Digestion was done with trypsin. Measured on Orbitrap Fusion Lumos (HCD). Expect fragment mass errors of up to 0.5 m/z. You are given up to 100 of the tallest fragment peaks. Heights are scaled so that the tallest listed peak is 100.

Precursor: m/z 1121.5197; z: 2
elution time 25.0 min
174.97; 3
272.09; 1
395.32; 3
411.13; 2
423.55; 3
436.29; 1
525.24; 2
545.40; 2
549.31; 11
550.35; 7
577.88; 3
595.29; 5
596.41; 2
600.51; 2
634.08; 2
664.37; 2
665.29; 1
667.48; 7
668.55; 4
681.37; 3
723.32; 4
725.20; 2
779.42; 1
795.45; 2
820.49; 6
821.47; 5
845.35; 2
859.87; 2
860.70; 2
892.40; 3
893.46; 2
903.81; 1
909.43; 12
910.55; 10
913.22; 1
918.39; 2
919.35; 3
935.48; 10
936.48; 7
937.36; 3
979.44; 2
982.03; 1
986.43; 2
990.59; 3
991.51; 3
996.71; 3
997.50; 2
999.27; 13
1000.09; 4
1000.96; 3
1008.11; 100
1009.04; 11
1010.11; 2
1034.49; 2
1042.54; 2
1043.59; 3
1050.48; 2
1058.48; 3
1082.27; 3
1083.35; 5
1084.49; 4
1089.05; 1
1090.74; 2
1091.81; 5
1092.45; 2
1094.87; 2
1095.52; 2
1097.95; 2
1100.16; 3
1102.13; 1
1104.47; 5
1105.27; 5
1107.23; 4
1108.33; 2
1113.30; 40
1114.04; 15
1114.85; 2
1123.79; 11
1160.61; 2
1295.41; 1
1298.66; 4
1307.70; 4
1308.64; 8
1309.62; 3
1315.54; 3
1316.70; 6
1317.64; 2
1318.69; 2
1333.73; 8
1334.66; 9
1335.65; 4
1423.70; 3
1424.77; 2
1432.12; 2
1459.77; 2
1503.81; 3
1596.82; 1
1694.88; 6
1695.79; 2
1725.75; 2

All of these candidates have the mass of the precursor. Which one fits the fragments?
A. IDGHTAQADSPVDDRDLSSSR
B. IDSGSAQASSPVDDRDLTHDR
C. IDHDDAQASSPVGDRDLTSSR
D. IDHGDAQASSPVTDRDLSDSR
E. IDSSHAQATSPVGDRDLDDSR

Which one? A, IDGHTAQADSPVDDRDLSSSR. Number of matched b and y ions: 22 for A, 6 for B, 7 for C, 6 for D and 6 for E.

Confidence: near certain
Fragment annotation: {"b9+": 909.43, "y5+": 549.31, "y8+": 935.48, "y12+": 1333.73, "y8+ 13C": 936.48, "y12++": 667.48, "y7+": 820.49, "y12-NH3+": 1316.70, "b6+": 595.29, "b7+": 723.32, "b13+": 1307.70, "a4+": 395.32, "b9-NH3+": 892.40, "b10-NH3+": 979.44, "y12-NH3+ 13C": 1317.64, "y8-NH3+": 918.39, "y6+": 664.37, "b9-NH3+ 13C": 893.46, "b6+ 13C": 596.41, "y9+": 1050.48}